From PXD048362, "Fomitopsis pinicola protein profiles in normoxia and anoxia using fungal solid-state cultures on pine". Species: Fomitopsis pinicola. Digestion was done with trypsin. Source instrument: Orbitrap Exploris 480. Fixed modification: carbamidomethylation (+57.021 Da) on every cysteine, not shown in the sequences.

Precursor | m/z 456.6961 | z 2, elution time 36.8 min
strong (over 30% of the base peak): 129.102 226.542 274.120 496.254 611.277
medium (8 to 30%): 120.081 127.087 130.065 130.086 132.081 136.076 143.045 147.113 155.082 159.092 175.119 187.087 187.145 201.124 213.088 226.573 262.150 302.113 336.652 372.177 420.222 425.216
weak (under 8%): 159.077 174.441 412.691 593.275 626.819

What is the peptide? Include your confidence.
DWDAYSR, 99%

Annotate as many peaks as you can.
175.119 -> y1+ | 262.150 -> y2+ | 425.216 -> y3+ | 496.254 -> y4+ | 611.277 -> y5+ | 302.113 -> b2+ | 593.275 -> y5-H2O+ | 274.120 -> a2+ | 136.076 -> imm. Y | 159.092 -> imm. W

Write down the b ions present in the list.
b2.